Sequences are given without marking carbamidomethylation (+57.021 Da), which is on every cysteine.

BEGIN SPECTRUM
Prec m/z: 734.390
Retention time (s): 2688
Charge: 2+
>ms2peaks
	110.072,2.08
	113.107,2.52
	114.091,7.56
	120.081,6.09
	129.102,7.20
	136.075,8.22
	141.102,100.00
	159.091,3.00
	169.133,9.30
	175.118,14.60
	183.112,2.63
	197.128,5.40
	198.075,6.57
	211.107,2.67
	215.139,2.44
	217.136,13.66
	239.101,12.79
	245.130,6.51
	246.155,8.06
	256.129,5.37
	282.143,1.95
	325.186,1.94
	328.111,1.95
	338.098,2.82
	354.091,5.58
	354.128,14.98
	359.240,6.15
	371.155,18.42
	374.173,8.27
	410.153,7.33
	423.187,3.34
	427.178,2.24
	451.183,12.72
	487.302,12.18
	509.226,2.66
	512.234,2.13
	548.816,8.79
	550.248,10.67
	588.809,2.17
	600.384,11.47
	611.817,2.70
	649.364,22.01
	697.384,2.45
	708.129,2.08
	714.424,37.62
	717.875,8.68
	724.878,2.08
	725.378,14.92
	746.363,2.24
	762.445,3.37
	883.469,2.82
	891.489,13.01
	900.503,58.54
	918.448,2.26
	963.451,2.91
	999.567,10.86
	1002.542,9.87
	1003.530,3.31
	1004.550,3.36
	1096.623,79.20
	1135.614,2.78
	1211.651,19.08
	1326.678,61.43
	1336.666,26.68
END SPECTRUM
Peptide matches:
1. [+42.0106]-VDDPVWNIQIAR	90%
Modifications: acetylation on the N-terminus
Elemental formula: C66H102N18O20
Matched intensity: 57%
Backbone bonds with an ion: 11 of 11
Source protein: CST complex subunit STN1 (STN1, Q9H668)
Taxon: Homo sapiens
Order not fixed by the main ion series: none
Annotated peaks: 114.091 -> a1 | 159.091 -> immonium W | 169.133 -> internal PV-CO | 175.118 -> y1 | 197.128 -> internal PV | 239.101 -> b2-H2O | 246.155 -> y2 | 328.111 -> internal DDP | 354.128 -> b3-H2O | 359.240 -> y3 | 427.178 -> internal DDPV | 451.183 -> b4-H2O | 487.302 -> y4 | 548.816 -> y9²⁺ | 550.248 -> b5-H2O | 600.384 -> y5 | 714.424 -> y6 | 725.378 -> parent-H2O²⁺ | 883.469 -> y7-NH3 | 900.503 -> y7 | 963.451 -> b8-H2O | 999.567 -> y8 | 1096.623 -> y9 | 1211.651 -> y10 | 1326.678 -> y11

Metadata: The biological material was derived from Homo sapiens. Proteins were subjected to digestion with trypsin. Fragmentation mode: HCD.